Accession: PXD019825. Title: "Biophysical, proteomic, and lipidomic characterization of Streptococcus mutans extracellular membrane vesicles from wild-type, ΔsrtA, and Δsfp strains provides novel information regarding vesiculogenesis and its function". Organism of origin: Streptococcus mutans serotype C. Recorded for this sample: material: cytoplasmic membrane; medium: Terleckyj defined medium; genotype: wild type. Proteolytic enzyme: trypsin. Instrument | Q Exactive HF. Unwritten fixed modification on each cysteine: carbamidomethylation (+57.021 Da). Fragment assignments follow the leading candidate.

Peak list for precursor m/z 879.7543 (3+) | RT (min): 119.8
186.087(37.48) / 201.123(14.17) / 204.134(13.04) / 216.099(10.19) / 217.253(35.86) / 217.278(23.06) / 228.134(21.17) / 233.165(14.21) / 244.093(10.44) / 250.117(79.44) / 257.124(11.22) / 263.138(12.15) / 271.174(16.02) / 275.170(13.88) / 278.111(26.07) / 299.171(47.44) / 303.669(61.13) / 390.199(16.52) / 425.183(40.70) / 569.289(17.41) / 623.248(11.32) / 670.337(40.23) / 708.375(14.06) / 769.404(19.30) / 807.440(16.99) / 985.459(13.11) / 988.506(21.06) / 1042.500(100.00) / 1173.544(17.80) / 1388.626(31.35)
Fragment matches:
y5: 569.29
y6 +T: 670.34
y7 +V: 769.40
y10 +GTD: 1042.50
y11 +M: 1173.54
y13 +NT: 1388.63
b2 +NY: 278.11
b3 +F: 425.18
a2: 250.12
VT internal: 201.12
VQ internal: 228.13
GGE internal: 244.09
QQ internal: 257.12
Leading candidate: NYFGGEIVQQLNTMGTDVTSSTFK
Probability correct: 0.90
Mods: none | Calculated monoisotopic mass: 2636.2428 Da | Error: -0.7 ppm | Source protein: Aquaporin family protein (IGS65_005880, A0AAX1K0R9) | Position in protein: 168-191 | Taxon: Streptococcus mutans | Neutral mass: 2636.241 Da